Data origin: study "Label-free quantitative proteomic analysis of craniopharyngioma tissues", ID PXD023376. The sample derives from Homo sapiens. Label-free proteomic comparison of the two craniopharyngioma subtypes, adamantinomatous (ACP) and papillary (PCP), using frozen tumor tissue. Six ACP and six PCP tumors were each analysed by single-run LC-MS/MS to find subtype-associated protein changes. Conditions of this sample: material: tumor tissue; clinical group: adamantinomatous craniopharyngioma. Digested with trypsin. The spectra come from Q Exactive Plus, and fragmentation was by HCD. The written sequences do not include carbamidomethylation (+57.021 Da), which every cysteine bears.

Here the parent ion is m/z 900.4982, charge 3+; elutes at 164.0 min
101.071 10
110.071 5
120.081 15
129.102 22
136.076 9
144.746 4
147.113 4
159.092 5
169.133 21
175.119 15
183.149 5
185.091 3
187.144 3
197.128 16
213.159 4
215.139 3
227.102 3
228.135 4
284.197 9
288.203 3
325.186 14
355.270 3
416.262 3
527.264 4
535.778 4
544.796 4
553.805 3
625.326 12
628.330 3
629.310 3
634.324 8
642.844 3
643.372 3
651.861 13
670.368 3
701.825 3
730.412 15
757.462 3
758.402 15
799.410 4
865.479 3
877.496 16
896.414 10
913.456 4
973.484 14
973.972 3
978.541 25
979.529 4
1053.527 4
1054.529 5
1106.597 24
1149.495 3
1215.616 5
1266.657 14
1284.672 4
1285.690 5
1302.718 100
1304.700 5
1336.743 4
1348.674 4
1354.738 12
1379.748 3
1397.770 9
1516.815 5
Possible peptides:
1. KLLEGEENR[Deamidated]ITIPVQTFSNLQIR 0.90
Modified residues: citrullination on R9
Calculated mass: 2698.4654 Da
Precursor error: +2.7 ppm
Share of listed intensity explained: 67%
Stretches of unproven order: K1-L3, E4-E6, I10-T11, P13-V14, S18-L20
Marked peaks: 175.119 (y1), 288.203 (y2), 416.262 (y3), 730.412 (y6), 877.496 (y7), 978.541 (y8), 1106.597 (y9), 553.805 (y9^2+), 1302.718 (y11), 651.861 (y11^2+), 355.270 (b3), 670.368 (b6), 799.410 (b7), 913.456 (b8), 535.778 (b9^2+), 1284.672 (b11), 642.844 (b11^2+), 1397.770 (b12), 544.796 (y9-H2O^2+), 1285.690 (y11-NH3), 169.133 (b3-H2O^2+), 1053.527 (b9-NH3), 527.264 (b9-NH3^2+), 1266.657 (b11-H2O), 634.324 (b11-NH3^2+), 1379.748 (b12-H2O), 187.144 (int(IT-CO)), 197.128 (int(PV)), 215.139 (int(IT)), 228.135 (int(VQ)), 325.186 (int(PVQ)), 101.071 (Q immonium), 120.081 (F immonium)